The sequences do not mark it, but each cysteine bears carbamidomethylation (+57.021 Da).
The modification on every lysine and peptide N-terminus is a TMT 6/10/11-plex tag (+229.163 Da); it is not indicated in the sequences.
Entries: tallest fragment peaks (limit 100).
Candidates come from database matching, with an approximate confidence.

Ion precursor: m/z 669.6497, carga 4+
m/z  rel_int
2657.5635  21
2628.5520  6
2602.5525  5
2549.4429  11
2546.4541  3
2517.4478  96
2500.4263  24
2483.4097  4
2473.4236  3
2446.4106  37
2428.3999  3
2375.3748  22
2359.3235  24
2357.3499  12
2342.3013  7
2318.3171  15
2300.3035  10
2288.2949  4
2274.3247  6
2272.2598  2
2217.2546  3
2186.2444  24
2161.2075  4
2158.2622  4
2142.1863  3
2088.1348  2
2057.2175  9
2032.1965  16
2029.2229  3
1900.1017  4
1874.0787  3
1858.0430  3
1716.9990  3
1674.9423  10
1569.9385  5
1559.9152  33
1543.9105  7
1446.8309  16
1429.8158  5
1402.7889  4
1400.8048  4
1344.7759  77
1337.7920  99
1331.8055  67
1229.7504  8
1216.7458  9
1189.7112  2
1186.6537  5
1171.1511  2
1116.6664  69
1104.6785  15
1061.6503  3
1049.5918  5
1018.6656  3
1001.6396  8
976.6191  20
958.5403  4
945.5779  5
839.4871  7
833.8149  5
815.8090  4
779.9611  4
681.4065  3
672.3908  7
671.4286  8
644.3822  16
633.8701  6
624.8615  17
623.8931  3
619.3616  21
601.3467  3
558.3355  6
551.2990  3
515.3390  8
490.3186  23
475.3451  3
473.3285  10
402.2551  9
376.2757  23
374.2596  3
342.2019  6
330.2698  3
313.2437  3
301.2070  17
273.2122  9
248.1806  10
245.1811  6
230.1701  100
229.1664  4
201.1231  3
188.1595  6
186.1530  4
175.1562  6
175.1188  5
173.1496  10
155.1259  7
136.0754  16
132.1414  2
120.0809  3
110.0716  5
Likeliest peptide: ATLEKDIDNLQKENK - 0.99
Elemental formula: C106[13C]16H207N25[15N]4O36
Theoretical neutral mass: 2674.5677 Da
Precursor error: +0.8 ppm
Share of listed intensity explained: 51%
Neutral mass: 2674.570 Da
Residues whose order the peaks leave open: N9-L10
Peak assignments: tag ion 230.1701, a1 273.2122, b1 301.2070, a2 374.2596, y1 376.2757, b2 402.2551, y2 490.3186, b3 515.3390, y3-H2O 601.3467, y3 619.3616, b4 644.3822, y4 976.6191, b5 1001.6396, y5 1104.6785, b6 1116.6664, b7 1229.7504, y7 1331.8055, b8 1344.7759, y8-NH3 1429.8158, y8 1446.8309, y9 1559.9152, y10 1674.9423, a12 2029.2229, y11 2032.1965, b12 2057.2175, a13 2158.2622, b13 2186.2444, y13 2274.3247, b14 2300.3035, y14-H2O 2357.3499, y14 2375.3748

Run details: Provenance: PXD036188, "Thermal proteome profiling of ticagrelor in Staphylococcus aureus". The specimen is from Staphylococcus aureus. The peptides result from digestion with trypsin. Data were collected on Q Exactive.